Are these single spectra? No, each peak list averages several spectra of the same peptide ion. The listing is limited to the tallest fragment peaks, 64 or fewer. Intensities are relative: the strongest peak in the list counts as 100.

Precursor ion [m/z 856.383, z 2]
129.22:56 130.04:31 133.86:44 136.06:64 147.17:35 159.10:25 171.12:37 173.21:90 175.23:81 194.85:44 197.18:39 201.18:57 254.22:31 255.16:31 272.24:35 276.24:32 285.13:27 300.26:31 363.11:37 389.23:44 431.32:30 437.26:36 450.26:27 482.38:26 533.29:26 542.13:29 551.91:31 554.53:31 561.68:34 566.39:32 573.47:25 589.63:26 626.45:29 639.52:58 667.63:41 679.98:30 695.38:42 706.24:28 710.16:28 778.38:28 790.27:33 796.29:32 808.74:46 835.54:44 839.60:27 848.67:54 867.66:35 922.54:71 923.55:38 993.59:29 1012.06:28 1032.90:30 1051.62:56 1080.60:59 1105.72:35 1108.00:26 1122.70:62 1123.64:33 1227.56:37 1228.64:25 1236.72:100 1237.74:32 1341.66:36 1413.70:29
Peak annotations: [(175.23, "y1"), (437.26, "y3"), (566.39, "y4"), (695.38, "y5"), (922.54, "y7"), (1051.62, "y8"), (1122.70, "y9"), (1236.72, "y10"), (363.11, "b3"), (790.27, "b7"), (136.06, "imm(Y)"), (923.55, "y7 iso1"), (1123.64, "y9 iso1"), (1237.74, "y10 iso1")]
Likeliest peptide: SDC(cam)LNAENLEEYVR
ID confidence: 99%
Modified residues: carbamidomethylation on C3; Molecular formula: C70H110N20O28S; Theoretical neutral mass: 1710.7519 Da; Matched intensity: 29%; Bond coverage: 9 of 13

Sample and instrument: The biological source of the sample is Zea mays. Fragmentation = HCD. Fragment tolerance: 0.5 m/z.